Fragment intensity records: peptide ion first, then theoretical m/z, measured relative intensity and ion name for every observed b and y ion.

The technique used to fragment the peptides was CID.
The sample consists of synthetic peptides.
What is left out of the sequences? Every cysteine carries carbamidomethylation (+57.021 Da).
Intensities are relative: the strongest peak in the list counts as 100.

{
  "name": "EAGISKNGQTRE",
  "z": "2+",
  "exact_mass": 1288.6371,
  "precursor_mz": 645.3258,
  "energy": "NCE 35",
  "peakList": [[258.108, 10, "b3"], [352.670, 5, "y6^2"], [371.193, 6, "b4"], [416.717, 2, "y7^2"], [443.225, 2, "b9^2"], [458.225, 5, "b5"], [460.233, 19, "y8^2"], [516.775, 6, "y9^2"], [545.286, 25, "y10^2"], [571.799, 11, "b11^2"], [580.805, 38, "y11^2"], [586.320, 7, "b6"], [590.289, 23, "y5"], [704.332, 100, "y6"], [832.427, 19, "y7"], [919.459, 49, "y8"], [1089.565, 2, "y10"]]
}

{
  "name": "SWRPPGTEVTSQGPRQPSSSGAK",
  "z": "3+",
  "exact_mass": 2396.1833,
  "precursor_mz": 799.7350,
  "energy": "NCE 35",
  "peakList": [[274.119, 4, "b2"], [275.171, 3, "y3"], [341.177, 2, "b6^2"], [362.203, 5, "y4"], [381.193, 3, "y8^2"], [391.701, 2, "b7^2"], [430.220, 21, "b3"], [449.235, 3, "y5"], [456.222, 4, "b8^2"], [459.244, 1, "y9^2"], [505.756, 5, "b9^2"], [507.770, 6, "y10^2"], [527.273, 3, "b4"], [536.267, 7, "y6"], [556.280, 5, "b10^2"], [599.796, 2, "b11^2"], [600.310, 4, "y12^2"], [624.325, 4, "b5"], [633.320, 14, "y7"], [643.826, 4, "y13^2"], [663.826, 18, "b12^2"], [681.347, 4, "b6"], [692.336, 8, "b13^2"], [694.350, 7, "y14^2"], [740.863, 7, "b14^2"], [743.884, 17, "y15^2"], [761.379, 14, "y8"], [782.394, 74, "b7"], [808.405, 1, "y16^2"], [818.913, 16, "b15^2"], [858.929, 3, "y17^2"], [882.942, 19, "b16^2"], [887.440, 4, "y18^2"], [911.437, 15, "b8"], [917.480, 2, "y9"], [931.469, 3, "b17^2"], [935.966, 10, "y19^2"], [974.985, 5, "b18^2"], [984.493, 100, "y20^2"], [1010.505, 16, "b9"], [1014.533, 7, "y10"], [1018.501, 15, "b19^2"], [1062.017, 6, "b20^2"], [1062.543, 14, "y21^2"], [1071.554, 12, "y11"], [1090.528, 32, "b21^2"], [1111.553, 17, "b10"], [1126.046, 65, "b22^2"], [1199.613, 4, "y12"], [1286.645, 3, "y13"], [1326.644, 3, "b12"], [1383.665, 4, "b13"], [1387.692, 3, "y14"]]
}

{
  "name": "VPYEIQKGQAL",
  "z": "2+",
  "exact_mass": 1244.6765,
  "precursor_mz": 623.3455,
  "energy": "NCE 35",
  "peakList": [[197.128, 4, "b2"], [203.139, 3, "y2"], [360.192, 4, "b3"], [388.219, 2, "y4"], [429.740, 1, "b7^2"], [458.250, 3, "b8^2"], [489.234, 13, "b4"], [516.314, 15, "y5"], [522.280, 9, "b9^2"], [525.285, 6, "y9^2"], [557.798, 20, "b10^2"], [573.811, 100, "y10^2"], [602.318, 18, "b5"], [644.373, 13, "y6"], [730.377, 18, "b6"], [757.457, 22, "y7"], [858.472, 7, "b7"], [886.499, 15, "y8"], [915.493, 2, "b8"], [1043.552, 10, "b9"], [1049.563, 20, "y9"], [1146.615, 2, "y10"]]
}

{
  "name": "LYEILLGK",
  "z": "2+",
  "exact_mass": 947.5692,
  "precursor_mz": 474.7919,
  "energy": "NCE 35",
  "peakList": [[204.134, 5, "y2"], [277.155, 35, "b2"], [317.218, 7, "y3"], [406.197, 8, "b3"], [418.250, 2, "y7^2"], [430.302, 8, "y4"], [519.281, 3, "b4"], [543.386, 16, "y5"], [632.365, 5, "b5"], [672.429, 100, "y6"], [745.449, 5, "b6"], [835.492, 11, "y7"]]
}

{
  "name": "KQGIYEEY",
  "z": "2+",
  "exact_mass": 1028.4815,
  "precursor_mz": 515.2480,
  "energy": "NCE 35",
  "peakList": [[182.081, 40, "y1"], [257.161, 3, "b2"], [311.124, 12, "y2"], [360.190, 1, "b6^2"], [424.711, 19, "b7^2"], [427.266, 44, "b4"], [440.166, 7, "y3"], [590.330, 22, "b5"], [603.230, 36, "y4"], [716.314, 1, "y5"], [719.372, 40, "b6"], [773.335, 5, "y6"], [848.415, 100, "b7"]]
}

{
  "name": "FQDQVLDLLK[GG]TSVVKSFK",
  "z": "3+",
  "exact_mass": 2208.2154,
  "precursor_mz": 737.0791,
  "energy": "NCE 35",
  "peakList": [[276.134, 13, "b2"], [294.181, 1, "y2"], [354.226, 2, "y6^2"], [381.213, 6, "y3"], [391.161, 5, "b3"], [397.742, 1, "y7^2"], [448.266, 1, "y8^2"], [509.308, 3, "y4"], [519.220, 4, "b4"], [569.335, 7, "y9^2"], [608.377, 7, "y5"], [618.288, 5, "b5"], [625.877, 4, "y10^2"], [657.856, 2, "b10^2"], [682.419, 30, "y11^2"], [707.445, 6, "y6"], [708.380, 4, "b11^2"], [739.932, 2, "y12^2"], [794.477, 6, "y7"], [796.475, 20, "y13^2"], [801.430, 2, "b13^2"], [846.399, 17, "b7"], [850.965, 2, "b14^2"], [895.525, 12, "y8"], [910.038, 15, "y15^2"], [915.012, 1, "b15^2"], [958.528, 10, "b16^2"], [959.483, 9, "b8"], [967.552, 100, "y16^2"], [1031.581, 5, "y17^2"], [1032.062, 9, "b17^2"], [1072.567, 2, "b9"], [1137.663, 3, "y9"], [1250.747, 1, "y10"], [1363.831, 1, "y11"]]
}

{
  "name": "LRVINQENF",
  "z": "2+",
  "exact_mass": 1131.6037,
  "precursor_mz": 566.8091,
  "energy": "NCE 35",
  "peakList": [[166.086, 7, "y1"], [270.192, 20, "b2"], [280.129, 29, "y2"], [362.727, 4, "b6^2"], [369.261, 7, "b3"], [409.172, 12, "y3"], [427.248, 24, "b7^2"], [482.345, 99, "b4"], [484.270, 100, "b8^2"], [510.267, 4, "y8^2"], [537.230, 25, "y4"], [596.388, 39, "b5"], [651.273, 61, "y5"], [724.446, 40, "b6"], [764.357, 4, "y6"], [853.489, 78, "b7"], [863.426, 27, "y7"], [967.532, 31, "b8"]]
}

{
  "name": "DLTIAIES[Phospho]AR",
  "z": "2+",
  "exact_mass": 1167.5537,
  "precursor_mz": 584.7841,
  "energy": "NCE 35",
  "peakList": [[175.119, 5, "y1"], [229.118, 10, "b2"], [246.156, 7, "y2"], [328.144, 1, "y5^2"], [330.166, 17, "b3"], [413.154, 27, "y3"], [420.205, 4, "y7^2"], [443.250, 20, "b4"], [470.729, 30, "y8^2"], [514.287, 32, "b5"], [527.271, 16, "y9^2"], [542.197, 40, "y4"], [627.371, 16, "b6"], [655.281, 43, "y5"], [726.318, 100, "y6"], [756.414, 14, "b7"], [839.402, 25, "y7"], [923.412, 3, "b8"], [940.450, 17, "y8"], [994.449, 5, "b9"]]
}

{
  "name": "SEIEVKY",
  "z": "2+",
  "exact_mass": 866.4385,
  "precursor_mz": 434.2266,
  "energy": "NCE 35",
  "peakList": [[182.081, 36, "y1"], [217.082, 59, "b2"], [310.176, 14, "y2"], [326.189, 8, "y5^2"], [330.166, 15, "b3"], [343.690, 8, "b6^2"], [390.711, 1, "y6^2"], [409.245, 14, "y3"], [459.209, 8, "b4"], [538.287, 35, "y4"], [558.277, 46, "b5"], [651.371, 100, "y5"], [686.372, 36, "b6"]]
}

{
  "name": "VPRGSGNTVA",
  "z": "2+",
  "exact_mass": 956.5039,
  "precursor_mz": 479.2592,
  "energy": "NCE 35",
  "peakList": [[189.123, 4, "y2"], [334.677, 2, "b7^2"], [353.230, 2, "b3"], [385.201, 39, "b8^2"], [404.214, 1, "y4"], [429.725, 9, "y9^2"], [434.735, 100, "b9^2"], [461.235, 2, "y5"], [668.347, 3, "b7"], [769.395, 27, "b8"]]
}

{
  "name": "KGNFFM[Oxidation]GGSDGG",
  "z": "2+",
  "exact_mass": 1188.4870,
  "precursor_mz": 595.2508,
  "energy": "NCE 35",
  "peakList": [[186.124, 1, "b2"], [248.088, 8, "y3"], [300.167, 11, "b3"], [335.120, 7, "y4"], [371.173, 3, "b6^2"], [392.141, 4, "y5"], [399.684, 2, "b7^2"], [428.195, 3, "b8^2"], [447.235, 31, "b4"], [449.163, 58, "y6"], [471.711, 8, "b9^2"], [529.224, 81, "b10^2"], [557.735, 86, "b11^2"], [741.339, 100, "b6"], [743.266, 28, "y8"], [798.360, 17, "b7"], [855.382, 28, "b8"], [890.335, 9, "y9"], [942.414, 35, "b9"], [1004.378, 3, "y10"], [1057.441, 26, "b10"], [1061.399, 1, "y11"]]
}

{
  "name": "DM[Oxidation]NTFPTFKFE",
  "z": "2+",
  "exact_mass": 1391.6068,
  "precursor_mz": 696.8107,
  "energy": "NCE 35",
  "peakList": [[263.070, 4, "b2"], [295.129, 16, "y2"], [377.113, 3, "b3"], [423.224, 22, "y3"], [478.160, 14, "b4"], [549.750, 6, "b9^2"], [570.292, 8, "y4"], [623.284, 28, "b10^2"], [625.229, 28, "b5"], [639.297, 4, "y10^2"], [671.340, 4, "y5"], [722.281, 2, "b6"], [768.393, 100, "y6"], [823.329, 3, "b7"], [915.461, 28, "y7"], [970.398, 17, "b8"], [1016.509, 5, "y8"], [1098.492, 18, "b9"], [1130.552, 10, "y9"], [1245.561, 5, "b10"]]
}

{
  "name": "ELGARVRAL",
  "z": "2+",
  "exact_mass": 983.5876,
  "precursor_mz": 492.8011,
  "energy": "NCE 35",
  "peakList": [[203.139, 3, "y2"], [243.134, 2, "b2"], [343.227, 1, "y6^2"], [359.240, 6, "y3"], [371.738, 20, "y7^2"], [391.735, 22, "b7^2"], [427.254, 17, "b8^2"], [428.280, 100, "y8^2"], [458.309, 13, "y4"], [527.294, 3, "b5"], [742.468, 1, "y7"]]
}